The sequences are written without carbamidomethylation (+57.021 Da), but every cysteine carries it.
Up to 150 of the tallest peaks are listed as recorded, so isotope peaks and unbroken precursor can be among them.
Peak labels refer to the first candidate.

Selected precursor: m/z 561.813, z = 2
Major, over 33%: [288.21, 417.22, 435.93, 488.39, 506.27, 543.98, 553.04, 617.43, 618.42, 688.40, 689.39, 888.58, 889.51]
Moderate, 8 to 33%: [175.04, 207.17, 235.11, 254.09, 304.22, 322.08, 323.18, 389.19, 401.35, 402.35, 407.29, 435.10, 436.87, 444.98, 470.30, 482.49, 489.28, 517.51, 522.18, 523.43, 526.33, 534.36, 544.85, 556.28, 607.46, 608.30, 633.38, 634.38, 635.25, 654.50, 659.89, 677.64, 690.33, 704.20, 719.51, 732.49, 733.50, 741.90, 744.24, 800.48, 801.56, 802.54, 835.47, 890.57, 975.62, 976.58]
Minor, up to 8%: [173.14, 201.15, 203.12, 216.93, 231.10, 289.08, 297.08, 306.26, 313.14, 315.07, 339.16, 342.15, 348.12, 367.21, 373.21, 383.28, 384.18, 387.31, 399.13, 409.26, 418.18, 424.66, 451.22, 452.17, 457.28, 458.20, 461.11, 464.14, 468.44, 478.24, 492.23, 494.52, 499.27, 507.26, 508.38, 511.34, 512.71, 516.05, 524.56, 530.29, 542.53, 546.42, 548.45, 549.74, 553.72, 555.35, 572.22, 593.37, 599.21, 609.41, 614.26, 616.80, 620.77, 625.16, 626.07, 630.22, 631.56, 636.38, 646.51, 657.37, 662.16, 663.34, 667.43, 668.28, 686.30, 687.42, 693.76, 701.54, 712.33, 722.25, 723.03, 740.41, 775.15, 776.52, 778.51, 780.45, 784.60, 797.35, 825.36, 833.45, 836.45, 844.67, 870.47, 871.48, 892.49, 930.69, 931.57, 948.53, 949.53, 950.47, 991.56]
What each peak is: 175.04: y1, 207.17: a2, 235.11: b2, 288.21: y2, 304.22: b3-H2O, 322.08: b3, 383.28: y3-H2O, 401.35: y3, 407.29: a4, 417.22: b4-H2O, 418.18: b4-H2O isotope, 444.98: y8++, 488.39: y4, 506.27: b5, 507.26: b5 isotope, 553.04: precursor-H2O++, 617.43: y5, 618.42: y5 isotope, 635.25: b6, 636.38: b6 isotope, 688.40: y6, 689.39: y6 isotope, 801.56: y7, 802.54: y7 isotope, 835.47: b8, 836.45: b8 isotope, 888.58: y8, 889.51: y8 isotope, 948.53: b9, 975.62: y9, 976.58: y9 isotope
Sequences that fit:
  FSSLAESLLR: very strong, 99%
Mods: none | Share of listed intensity explained: 48% | Bond coverage: 9 of 9 | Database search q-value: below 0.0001 | Observed mass: 1121.611 Da | Residues the ladder does not order: none

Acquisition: Sample organism: Cutibacterium granulosum DSM 20700. The protease here was trypsin. Acquisition details: instrument Orbitrap Fusion Lumos, fragmentation CID. The fragment scans are low resolution (about ±0.5 m/z).